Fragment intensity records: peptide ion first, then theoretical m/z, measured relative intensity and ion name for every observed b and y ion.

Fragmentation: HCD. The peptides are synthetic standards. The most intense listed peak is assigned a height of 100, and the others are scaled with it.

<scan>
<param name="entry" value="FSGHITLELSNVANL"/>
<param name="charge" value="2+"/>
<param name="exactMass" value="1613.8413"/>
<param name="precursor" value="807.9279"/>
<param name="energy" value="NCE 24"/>
<peak_mz>649.841 246.145 600.306 1298.674 1369.711 317.182 998.531 685.359 885.446 1199.605 742.381 756.404 1085.563 542.272 543.285 416.250 499.769 643.320 617.325 730.409 530.293 429.188 132.102 443.227 859.452 235.108 972.536</peak_mz>
<int>100 66 63 56 50 42 41 38 33 30 25 19 19 15 12 10 9 9 8 8 7 5 4 3 3 1 1</int>
<assignment>"b12++" "y2" "b11++" "b12" "b13" "y3" "b9" "b13++" "b8" "b11" "b14++" "b7" "b10" "b5" "b10++" "y4" "b9++" "b6" "y6" "y7" "y5" "b4" "y1" "b8++" "y8" "b2" "y9"</assignment>
</scan>

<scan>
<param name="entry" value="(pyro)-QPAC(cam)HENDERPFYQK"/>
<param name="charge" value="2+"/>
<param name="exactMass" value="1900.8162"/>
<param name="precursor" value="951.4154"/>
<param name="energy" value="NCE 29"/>
<peak_mz>935.331 878.363 967.500 682.356 1220.475 1196.569 1325.612 577.219 731.839 814.333 706.261 838.457 847.373 1064.374 811.854 438.235 1082.526 275.171 820.304 1462.671 1464.596 147.113</peak_mz>
<int>100 98 94 46 45 44 39 38 37 35 34 24 22 22 21 20 19 16 13 13 11 6</int>
<assignment>"b8" "b14++" "y7" "y5" "b10" "y9" "y10" "b5" "y11++" "b13++" "b6" "y6" "y13++" "b9" "y12++" "y3" "y8" "y2" "b7" "y11" "b12" "y1"</assignment>
</scan>

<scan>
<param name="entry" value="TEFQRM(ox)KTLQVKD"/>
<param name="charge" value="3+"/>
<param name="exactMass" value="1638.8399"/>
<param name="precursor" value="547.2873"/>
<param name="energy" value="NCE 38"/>
<peak_mz>231.098 262.140 361.208 705.382 134.045 703.398 602.351 640.327 662.326 489.267 519.755 631.848 378.166 576.298 567.819 689.861 769.903 809.361 331.666 469.232 831.493 245.137 1038.504</peak_mz>
<int>100 80 21 21 15 10 9 9 9 8 8 7 6 5 4 4 4 3 2 2 2 1 1</int>
<assignment>"b2" "y2" "y3" "y11++" "y1" "y6" "y5" "b10++" "b5" "y4" "b8++" "y10++" "b3" "b9++" "y9++" "b11++" "y12++" "b6" "b5++" "b7++" "y7" "y4++" "b8"</assignment>
</scan>

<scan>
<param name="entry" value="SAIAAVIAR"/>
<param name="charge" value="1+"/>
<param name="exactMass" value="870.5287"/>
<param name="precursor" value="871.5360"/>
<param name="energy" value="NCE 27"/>
<peak_mz>513.303 175.119 414.235 626.387 697.424 343.198 246.156</peak_mz>
<int>100 58 54 34 11 10 9</int>
<assignment>"b6" "y1" "b5" "b7" "b8" "b4" "y2"</assignment>
</scan>

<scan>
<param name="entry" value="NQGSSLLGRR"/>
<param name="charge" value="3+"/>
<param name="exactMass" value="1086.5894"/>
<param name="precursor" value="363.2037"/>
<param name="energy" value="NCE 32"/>
<peak_mz>423.251 175.119 351.224 307.708 394.741 251.166 388.242 501.326 194.624 487.281 243.109 701.442</peak_mz>
<int>100 96 82 64 63 43 16 15 11 11 6 2</int>
<assignment>"y8++" "y1" "y6++" "y5++" "y7++" "y4++" "y3" "y4" "y3++" "y9++" "b2" "y6"</assignment>
</scan>

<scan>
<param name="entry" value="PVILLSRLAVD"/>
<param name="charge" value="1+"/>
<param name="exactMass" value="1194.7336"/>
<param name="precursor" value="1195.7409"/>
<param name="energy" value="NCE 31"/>
<peak_mz>1062.703 963.635 779.514 310.213 423.297 536.381 197.128 660.367 892.598</peak_mz>
<int>100 23 22 20 20 16 12 12 12</int>
<assignment>"b10" "b9" "b7" "b3" "b4" "b5" "b2" "y6" "b8"</assignment>
</scan>

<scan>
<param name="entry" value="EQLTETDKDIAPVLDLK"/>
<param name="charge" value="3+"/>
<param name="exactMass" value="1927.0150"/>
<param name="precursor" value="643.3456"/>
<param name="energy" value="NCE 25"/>
<peak_mz>684.429 835.964 342.718 779.422 755.466 260.197 728.898 258.108 378.237 664.377 488.308 587.376 1060.479 868.550 371.193 375.224 530.743 556.340 983.577 147.113 587.285 613.853 622.804 891.462 1173.563 1244.600 702.330 899.993</peak_mz>
<int>100 48 44 44 28 16 16 14 12 11 6 5 5 4 3 3 3 3 3 2 2 2 2 2 2 2 1 1</int>
<assignment>"y6" "y15++" "y6++" "y14++" "y7" "y2" "y13++" "b2" "y7++" "y12++" "y4" "y5" "b9" "y8" "b3" "y3" "b9++" "y10++" "y9" "y1" "b10++" "y11++" "b11++" "b16++" "b10" "b11" "b6" "y16++"</assignment>
</scan>

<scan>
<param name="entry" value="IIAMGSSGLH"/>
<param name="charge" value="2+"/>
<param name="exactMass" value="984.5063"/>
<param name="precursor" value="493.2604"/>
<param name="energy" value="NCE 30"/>
<peak_mz>759.345 227.175 557.268 688.308 156.077 298.213 872.429 326.182 413.214 500.246 269.161 344.658 436.718</peak_mz>
<int>100 47 33 25 22 21 9 6 6 6 5 2 1</int>
<assignment>"y8" "b2" "y6" "y7" "y1" "b3" "y9" "y3" "y4" "y5" "y2" "y7++" "y9++"</assignment>
</scan>

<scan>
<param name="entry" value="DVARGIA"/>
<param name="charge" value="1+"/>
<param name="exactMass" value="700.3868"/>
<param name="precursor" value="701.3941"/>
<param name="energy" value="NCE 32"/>
<peak_mz>586.367 442.241 215.103 612.346 286.140 499.262 416.262 487.299</peak_mz>
<int>100 40 21 14 9 7 6 5</int>
<assignment>"y6" "b4" "b2" "b6" "b3" "b5" "y4" "y5"</assignment>
</scan>

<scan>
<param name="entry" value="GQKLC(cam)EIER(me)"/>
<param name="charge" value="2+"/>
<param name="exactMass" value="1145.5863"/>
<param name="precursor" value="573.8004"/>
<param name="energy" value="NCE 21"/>
<peak_mz>481.260 833.419 720.334 427.266 961.514 186.087 314.182 189.135 560.304 958.466 587.297 431.261 545.290 716.340 318.177 829.424</peak_mz>
<int>100 96 80 38 30 27 17 13 12 11 10 9 9 7 5 4</int>
<assignment>"y7++" "y6" "y5" "b4" "y7" "b2" "b3" "y1" "y4" "b8" "b5" "y3" "y8++" "b6" "y2" "b7"</assignment>
</scan>